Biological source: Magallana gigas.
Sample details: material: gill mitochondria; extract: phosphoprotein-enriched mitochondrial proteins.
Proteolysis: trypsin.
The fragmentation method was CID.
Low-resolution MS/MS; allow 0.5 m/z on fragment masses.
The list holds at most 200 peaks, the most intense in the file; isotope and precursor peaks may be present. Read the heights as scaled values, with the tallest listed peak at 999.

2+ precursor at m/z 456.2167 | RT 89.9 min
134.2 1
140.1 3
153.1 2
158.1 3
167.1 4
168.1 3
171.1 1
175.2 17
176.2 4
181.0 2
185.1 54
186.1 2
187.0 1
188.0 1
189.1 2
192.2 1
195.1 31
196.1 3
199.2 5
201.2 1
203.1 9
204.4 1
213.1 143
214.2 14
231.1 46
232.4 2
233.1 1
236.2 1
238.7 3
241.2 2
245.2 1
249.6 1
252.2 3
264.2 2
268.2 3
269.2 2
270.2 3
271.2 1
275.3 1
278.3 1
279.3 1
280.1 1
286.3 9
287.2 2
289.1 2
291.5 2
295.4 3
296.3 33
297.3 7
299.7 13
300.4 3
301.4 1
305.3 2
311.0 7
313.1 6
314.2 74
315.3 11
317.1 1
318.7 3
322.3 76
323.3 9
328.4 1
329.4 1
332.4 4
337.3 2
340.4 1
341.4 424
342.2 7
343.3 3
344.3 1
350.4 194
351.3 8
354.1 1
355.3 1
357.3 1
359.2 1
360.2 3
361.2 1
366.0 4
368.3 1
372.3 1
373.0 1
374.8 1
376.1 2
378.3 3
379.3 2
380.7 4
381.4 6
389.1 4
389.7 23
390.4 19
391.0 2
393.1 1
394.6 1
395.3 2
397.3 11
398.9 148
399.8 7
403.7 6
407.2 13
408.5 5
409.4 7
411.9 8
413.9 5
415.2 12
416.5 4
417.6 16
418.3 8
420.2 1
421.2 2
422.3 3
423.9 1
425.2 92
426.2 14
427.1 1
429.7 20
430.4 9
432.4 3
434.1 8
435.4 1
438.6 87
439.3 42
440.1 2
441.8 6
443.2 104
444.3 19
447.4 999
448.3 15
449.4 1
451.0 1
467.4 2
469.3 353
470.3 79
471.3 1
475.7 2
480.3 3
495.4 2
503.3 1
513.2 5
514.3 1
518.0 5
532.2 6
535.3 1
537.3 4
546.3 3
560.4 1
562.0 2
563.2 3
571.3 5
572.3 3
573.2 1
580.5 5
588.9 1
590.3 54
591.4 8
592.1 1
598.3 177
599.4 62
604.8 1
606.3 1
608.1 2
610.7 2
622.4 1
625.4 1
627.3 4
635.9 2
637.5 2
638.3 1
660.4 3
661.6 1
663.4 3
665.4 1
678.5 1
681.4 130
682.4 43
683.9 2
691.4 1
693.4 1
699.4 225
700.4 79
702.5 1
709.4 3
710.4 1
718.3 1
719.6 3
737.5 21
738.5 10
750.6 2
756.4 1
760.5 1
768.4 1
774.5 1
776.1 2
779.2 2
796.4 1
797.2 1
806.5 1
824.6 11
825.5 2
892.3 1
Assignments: 322.3 -> y2 +FR, 469.3 -> y3 +F, 598.3 -> y4 +E, 699.4 -> y5 +T, 350.4 -> y5++, 398.9 -> y6++ +P, 213.1 -> b2 +DP, 314.2 -> b3 +T, 443.2 -> b4 +E, 590.3 -> b5 +F, 737.5 -> b6 +F, 681.4 -> y5-H2O, 341.4 -> y5-H2O++, 389.7 -> y6-H2O++, 195.1 -> b2-H2O, 296.3 -> b3-H2O, 425.2 -> b4-H2O, 185.1 -> a2, 447.4 -> parent-H2O++, 426.2 -> b4-H2O isotope, 444.3 -> b4 isotope, 470.3 -> y3 isotope, 591.4 -> b5 isotope, 599.4 -> y4 isotope, 700.4 -> y5 isotope, 738.5 -> b6 isotope
Candidate peptides:
* DPTEFFR (prob. 99%)
Mods: none; Theoretical neutral mass: 910.4185 Da; Matched intensity: 82%; Cleavages seen: 6 of 6; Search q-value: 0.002